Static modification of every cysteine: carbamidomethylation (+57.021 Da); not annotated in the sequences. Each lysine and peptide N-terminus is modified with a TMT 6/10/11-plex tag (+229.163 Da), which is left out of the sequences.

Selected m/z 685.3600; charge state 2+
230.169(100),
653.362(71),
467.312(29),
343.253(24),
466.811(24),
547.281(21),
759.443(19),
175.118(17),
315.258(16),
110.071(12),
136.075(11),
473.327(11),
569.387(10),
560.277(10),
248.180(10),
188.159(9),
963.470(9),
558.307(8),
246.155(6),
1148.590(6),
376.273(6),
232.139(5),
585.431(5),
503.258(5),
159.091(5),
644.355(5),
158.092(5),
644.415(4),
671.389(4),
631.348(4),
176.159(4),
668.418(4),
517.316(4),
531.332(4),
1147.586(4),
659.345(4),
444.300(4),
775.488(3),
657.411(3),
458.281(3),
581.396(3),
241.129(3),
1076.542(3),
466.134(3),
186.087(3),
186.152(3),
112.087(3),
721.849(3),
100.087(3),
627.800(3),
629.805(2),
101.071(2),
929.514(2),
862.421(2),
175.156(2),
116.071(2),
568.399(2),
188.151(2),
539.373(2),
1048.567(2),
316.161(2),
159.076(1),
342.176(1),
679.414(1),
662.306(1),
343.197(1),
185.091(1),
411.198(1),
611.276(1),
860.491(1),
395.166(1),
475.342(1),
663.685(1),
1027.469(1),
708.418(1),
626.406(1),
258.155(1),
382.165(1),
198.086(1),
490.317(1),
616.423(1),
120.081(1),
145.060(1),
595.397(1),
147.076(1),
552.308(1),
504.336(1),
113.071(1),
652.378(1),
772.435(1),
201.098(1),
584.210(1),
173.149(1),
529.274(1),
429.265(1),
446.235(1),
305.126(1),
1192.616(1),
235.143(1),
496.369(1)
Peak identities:
  175.118 y1 +R
  611.276 y5
  1027.469 y9
  343.253 b1 +I
  444.300 b2 +T
  531.332 b3 +S
  644.415 b4 +L
  759.443 b5 +D
  860.491 b6 +T
  1048.567 b8 +ST
  158.092 y1-17
  258.155 y2-64
  305.126 y2-17
  446.235 y4-64
  547.281 y5-64
  662.306 y6-64
  862.421 y8-64
  963.470 y9-64
  626.406 b4-18
  929.514 b7-18
  315.258 a1
  616.423 a4
  653.362 prec-64^2+
  112.087 imm(R-17)
  230.169 tag ion
Candidate peptides:
#1 ITSLDTSTM[+15.9949]R | secure
Protein match: Nuclear receptor coactivator 2 (Ncoa2, Q61026); Protein positions: 280-289; Taxon: Mus musculus; Precursor neutral mass: 1368.705 Da; Order not fixed by the main ion series: S7-T8

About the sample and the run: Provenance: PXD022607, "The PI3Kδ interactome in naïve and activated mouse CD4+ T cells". The analysed material came from Mus musculus. Affinity purification of biotin-tagged PI3K p110δ from primary mouse CD4+ T cells, compared with control purifications from BirA-only mice, identifies the p110δ interactome. Purifications from unstimulated and TCR-stimulated cells were compared, and the interactome of naïve CD4+ T cells was compared with that of IL-2-expanded T cell blasts. Three independent experiments were TMT10plex-labelled and pooled. The enzyme used for digestion was trypsin. Mass spectrometer: Q Exactive Plus. Fragmentation method: HCD.